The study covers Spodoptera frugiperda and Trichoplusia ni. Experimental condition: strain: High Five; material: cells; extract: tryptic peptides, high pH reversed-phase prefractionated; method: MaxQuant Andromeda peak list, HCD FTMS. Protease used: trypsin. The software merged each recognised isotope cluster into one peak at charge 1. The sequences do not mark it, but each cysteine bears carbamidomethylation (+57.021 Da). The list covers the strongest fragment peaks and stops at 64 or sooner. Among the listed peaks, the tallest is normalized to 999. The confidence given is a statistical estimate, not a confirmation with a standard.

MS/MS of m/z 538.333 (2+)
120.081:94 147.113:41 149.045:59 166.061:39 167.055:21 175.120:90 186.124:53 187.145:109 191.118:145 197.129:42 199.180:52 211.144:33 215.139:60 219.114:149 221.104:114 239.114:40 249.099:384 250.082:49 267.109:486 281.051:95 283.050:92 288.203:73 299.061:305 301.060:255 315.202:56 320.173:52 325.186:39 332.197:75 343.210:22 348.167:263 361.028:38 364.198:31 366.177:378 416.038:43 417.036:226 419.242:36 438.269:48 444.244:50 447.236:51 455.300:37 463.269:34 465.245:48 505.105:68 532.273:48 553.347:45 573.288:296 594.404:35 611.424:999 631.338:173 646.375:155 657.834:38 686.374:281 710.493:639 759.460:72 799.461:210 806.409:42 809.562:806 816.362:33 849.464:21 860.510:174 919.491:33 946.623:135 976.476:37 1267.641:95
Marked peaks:
y1 175.12
y2 288.20
y5 611.42
y6 710.49
y7 809.56
y8 946.62
b2 267.11
b3 366.18
b4 465.25
y5-NH3 594.40
b2-H2O 249.10
b3-H2O 348.17
b4-H2O 447.24
a2 239.11
VP internal 197.13
PL internal 211.14
Call: EHVVPLILR - fairly confident; or EHVVPIILR - doubtful
Leucine and isoleucine cannot be told apart here.
Mods: none
Elemental formula: C50H86N14O12
Explained intensity: 51%
Bonds covered: 6 of 8
Neutral mass: 1074.651 Da
Stretches of unproven order: P5-I7